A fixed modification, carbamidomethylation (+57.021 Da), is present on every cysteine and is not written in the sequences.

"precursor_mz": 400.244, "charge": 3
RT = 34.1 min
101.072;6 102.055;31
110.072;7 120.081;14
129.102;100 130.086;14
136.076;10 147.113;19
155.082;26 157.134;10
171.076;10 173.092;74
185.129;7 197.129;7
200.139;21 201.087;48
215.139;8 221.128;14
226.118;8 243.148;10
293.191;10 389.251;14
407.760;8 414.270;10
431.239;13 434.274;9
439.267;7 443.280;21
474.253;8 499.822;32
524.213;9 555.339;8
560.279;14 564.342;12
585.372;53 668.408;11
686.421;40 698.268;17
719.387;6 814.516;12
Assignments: 147.113 [y(1)+ +K], 389.251 [y(3)+ +NK], 585.372 [y(5)+ +PV], 293.191 [y(5)++], 686.421 [y(6)+ +T], 814.516 [y(7)+ +K], 407.760 [y(7)++], 443.280 [y(8)++ +A], 499.822 [y(9)++ +L], 564.342 [y(10)++ +E], 201.087 [b(2)+ +AE], 129.102 [y(1)-H2O+], 130.086 [y(1)-NH3+], 668.408 [y(6)-H2O+], 434.274 [y(8)-H2O++], 555.339 [y(10)-H2O++], 173.092 [a(2)+], 157.134 [internal LA-CO], 185.129 [internal LA], 197.129 [internal PV], 200.139 [internal AK], 243.148 [internal NK], 414.270 [internal LAKT], 439.267 [internal PVNK], 102.055 [imm. E]
Candidates:
- AELAKTPVNKK | 0.99
Calculated monoisotopic mass: 1197.7081 Da; Explained intensity: 77%; Cleavages seen: 8 of 10; Order not shown by the fragments: P7-V8, N9-K10

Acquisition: The sample derives from Homo sapiens. Experimental condition: strain: HCC1937; material: cells; extract: HLA class I bound peptides (immunoprecipitation); method: Q Exactive. Ions fragmented via HCD.